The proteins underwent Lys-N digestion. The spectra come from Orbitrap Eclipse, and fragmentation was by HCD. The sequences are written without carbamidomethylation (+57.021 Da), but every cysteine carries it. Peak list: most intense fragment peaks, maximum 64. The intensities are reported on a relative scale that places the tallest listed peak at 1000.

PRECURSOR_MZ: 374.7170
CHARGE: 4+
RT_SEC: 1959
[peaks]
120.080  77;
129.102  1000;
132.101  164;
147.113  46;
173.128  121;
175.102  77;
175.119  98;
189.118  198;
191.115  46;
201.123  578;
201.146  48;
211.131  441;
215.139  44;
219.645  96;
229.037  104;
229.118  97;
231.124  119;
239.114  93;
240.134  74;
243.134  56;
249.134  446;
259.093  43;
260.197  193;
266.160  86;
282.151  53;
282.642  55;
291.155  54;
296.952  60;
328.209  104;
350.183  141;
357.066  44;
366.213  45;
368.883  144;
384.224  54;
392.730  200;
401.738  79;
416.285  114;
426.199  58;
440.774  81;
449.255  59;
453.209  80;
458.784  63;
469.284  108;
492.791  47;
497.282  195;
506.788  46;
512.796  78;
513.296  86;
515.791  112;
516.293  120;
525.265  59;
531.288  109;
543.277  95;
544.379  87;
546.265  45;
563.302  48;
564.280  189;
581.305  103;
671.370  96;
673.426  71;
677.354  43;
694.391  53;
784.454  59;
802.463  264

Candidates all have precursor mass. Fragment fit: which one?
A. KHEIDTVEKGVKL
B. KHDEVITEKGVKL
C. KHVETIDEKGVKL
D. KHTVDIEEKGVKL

Candidate D: KHTVDIEEKGVKL.

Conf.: 0.99
Assignments: 132.101: y1+ | 260.197: y2+ | 416.285: y4+ | 544.379: y5+ | 673.426: y6+ | 802.463: y7+ | 401.738: y7++ | 515.791: y9++ | 266.160: b2+ | 581.305: b5+ | 291.155: b5++ | 694.391: b6+ | 328.209: y6-H2O++ | 784.454: y7-H2O+ | 392.730: y7-H2O++ | 506.788: y9-H2O++ | 249.134: b2-NH3+ | 350.183: b3-NH3+ | 175.102: b3-H2O++ | 564.280: b5-NH3+ | 282.151: b5-H2O++ | 282.642: b5-NH3++ | 677.354: b6-NH3+ | 453.209: internal HTVD | 516.293: y9++ 13C